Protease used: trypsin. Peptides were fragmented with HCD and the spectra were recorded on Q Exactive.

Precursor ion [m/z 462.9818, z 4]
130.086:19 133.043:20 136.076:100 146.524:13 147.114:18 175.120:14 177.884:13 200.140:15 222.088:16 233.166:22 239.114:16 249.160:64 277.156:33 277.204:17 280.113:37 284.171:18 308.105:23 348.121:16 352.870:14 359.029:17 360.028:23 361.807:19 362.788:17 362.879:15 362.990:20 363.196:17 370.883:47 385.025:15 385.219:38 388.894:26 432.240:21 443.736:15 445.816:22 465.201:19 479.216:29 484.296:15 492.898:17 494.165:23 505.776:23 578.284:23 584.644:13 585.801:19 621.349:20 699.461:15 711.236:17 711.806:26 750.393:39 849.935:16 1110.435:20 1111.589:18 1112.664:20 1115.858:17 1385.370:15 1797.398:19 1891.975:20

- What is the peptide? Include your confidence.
  IYSDVTC(+57.02)FLEHVTHK
P(correct): 0.99

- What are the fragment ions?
  130.086 [y(1)-NH3+] | 133.043 [imm. C(cam)] | 136.076 [imm. Y] | 147.114 [y(1)+] | 249.160 [a(2)+] | 277.156 [b(2)+] | 284.171 [y(2)+] | 385.219 [y(3)+] | 432.240 [y(7)++] | 465.201 [int. YSDV] | 479.216 [b(4)+] | 484.296 [y(4)+] | 505.776 [y(8)++] | 578.284 [b(5)+] | 621.349 [y(5)+] | 750.393 [y(6)+]

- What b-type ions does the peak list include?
  b2, b4 and b5.

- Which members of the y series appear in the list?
  y1, y2, y3, y4, y5, y6, y7 and y8.

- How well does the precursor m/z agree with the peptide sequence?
  Using the theoretical m/z of 462.9792, one obtains an error of +5.7 ppm.